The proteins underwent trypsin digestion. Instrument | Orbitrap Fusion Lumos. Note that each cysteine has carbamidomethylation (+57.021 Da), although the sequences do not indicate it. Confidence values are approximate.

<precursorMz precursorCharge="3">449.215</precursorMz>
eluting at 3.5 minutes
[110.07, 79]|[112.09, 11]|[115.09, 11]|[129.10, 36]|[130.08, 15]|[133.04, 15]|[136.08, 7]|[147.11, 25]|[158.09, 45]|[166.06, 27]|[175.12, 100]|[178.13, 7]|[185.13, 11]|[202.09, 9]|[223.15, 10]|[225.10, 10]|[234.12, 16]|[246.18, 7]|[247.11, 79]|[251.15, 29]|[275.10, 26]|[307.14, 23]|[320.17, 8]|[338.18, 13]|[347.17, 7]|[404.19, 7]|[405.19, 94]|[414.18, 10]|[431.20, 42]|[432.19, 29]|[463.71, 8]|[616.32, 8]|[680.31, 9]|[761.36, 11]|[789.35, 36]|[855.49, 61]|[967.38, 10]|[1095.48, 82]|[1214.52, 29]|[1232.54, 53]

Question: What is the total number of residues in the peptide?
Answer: Number of residues: 11.

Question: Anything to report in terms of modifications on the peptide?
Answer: The answer is no.

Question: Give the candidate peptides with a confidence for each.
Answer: IHSGDRPFECK (confidence 99%)

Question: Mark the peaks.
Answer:
| m/z | ion |
|---|---|
| 110.07 | Imm-H |
| 112.09 | Imm-R-NH3 |
| 129.10 | y1-H2O |
| 130.08 | y1-NH3 |
| 133.04 | Imm-C(cam) |
| 147.11 | y1 |
| 223.15 | a2 |
| 251.15 | b2 |
| 307.14 | y2 |
| 320.17 | b3-H2O |
| 338.18 | b3 |
| 680.31 | y5 |
| 1095.48 | y9 |
| 1214.52 | y10-H2O |
| 1232.54 | y10 |